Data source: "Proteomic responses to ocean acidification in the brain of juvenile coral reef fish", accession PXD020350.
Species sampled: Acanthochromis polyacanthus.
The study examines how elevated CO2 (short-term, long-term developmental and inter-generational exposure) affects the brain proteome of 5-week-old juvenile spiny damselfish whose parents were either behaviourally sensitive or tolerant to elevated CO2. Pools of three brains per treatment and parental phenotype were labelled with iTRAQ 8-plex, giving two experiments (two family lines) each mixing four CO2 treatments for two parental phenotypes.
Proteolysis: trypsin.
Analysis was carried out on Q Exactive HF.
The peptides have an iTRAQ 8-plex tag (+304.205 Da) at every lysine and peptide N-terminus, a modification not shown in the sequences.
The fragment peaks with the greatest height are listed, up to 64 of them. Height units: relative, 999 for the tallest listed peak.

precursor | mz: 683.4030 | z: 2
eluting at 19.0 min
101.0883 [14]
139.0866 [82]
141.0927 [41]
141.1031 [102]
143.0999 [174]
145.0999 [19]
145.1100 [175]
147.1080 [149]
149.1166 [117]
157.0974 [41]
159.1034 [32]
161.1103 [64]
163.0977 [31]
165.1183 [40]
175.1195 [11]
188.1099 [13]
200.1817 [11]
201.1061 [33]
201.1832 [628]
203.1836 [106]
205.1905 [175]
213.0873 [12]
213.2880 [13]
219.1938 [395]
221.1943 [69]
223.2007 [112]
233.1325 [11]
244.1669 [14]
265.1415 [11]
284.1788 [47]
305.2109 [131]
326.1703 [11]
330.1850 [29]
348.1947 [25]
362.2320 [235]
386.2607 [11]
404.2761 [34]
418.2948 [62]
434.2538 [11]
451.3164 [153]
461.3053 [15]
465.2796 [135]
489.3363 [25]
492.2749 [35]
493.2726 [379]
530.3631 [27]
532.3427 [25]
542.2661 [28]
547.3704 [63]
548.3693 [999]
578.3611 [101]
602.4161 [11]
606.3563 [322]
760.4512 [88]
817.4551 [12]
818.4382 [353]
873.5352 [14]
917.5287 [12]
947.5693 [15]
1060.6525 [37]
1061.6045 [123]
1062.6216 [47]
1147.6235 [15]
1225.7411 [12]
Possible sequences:
  GMLPDPK (prob. 98%)
Modifications: only the fixed ones; Calculated mass: 1364.7947 Da; Error: -2.4 ppm; Bonds covered: 5 of 6; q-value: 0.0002; Measured neutral mass: 1364.791 Da; Residues whose order the peaks leave open: P4-D5
Matched peaks: 213.0873 -> internal-PD; 305.2109 -> intact tag; 326.1703 -> internal-LPD; 362.2320 -> b1; 451.3164 -> y1; 465.2796 -> a2; 493.2726 -> b2; 548.3693 -> y2; 578.3611 -> a3; 606.3563 -> b3; 760.4512 -> y4; 818.4382 -> b5; 873.5352 -> y5